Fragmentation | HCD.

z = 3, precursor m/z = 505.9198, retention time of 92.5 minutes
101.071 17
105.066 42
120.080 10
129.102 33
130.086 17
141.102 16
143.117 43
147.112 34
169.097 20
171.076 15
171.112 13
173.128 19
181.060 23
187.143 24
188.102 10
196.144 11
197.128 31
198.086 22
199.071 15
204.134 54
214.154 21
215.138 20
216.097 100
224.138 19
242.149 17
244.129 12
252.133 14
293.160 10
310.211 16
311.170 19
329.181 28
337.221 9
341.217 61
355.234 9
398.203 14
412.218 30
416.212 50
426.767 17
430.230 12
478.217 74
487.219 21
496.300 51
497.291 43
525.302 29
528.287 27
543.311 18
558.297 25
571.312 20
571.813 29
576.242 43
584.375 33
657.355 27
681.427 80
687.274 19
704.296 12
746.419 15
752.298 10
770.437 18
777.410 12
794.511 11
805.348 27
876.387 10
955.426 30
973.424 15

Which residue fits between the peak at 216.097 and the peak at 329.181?
The step is 113.084; leucine or isoleucine (L/I) has residue mass 113.084 and matches it.

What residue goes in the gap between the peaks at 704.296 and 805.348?
The match is threonine (T): gap 101.052, residue mass 101.048.

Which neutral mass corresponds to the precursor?
1514.738 Da, which is the difference m/z − 1.00728 multiplied by 3.

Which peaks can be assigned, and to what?
immonium Q = 101.071; y1-H2O = 129.102; y1-NH3 = 130.086; internal PA-CO = 141.102; y1 = 147.112; internal PA = 169.097; internal LT-CO = 187.143; a2 = 188.102; internal LT-H2O = 197.128; b2-H2O = 198.086; b2-NH3 = 199.071; y2 = 204.134; internal QL-CO = 214.154; internal LT = 215.138; b2 = 216.097; internal QL = 242.149; b3-H2O = 311.170; b3 = 329.181; y4-H2O = 398.203; b4-H2O = 412.218; y4 = 416.212; b4 = 430.230; y9-H2O(2+) = 478.217; y9(2+) = 487.219; b5-H2O = 525.302; b5 = 543.311; y5 = 576.242; y6-NH3 = 687.274; y6 = 704.296; y7 = 805.348; y8 = 876.387; y9-H2O = 955.426

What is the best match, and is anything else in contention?
SQLTLPATQC(+57.02)PDGK
Confidence: 99%
Competing matches: none found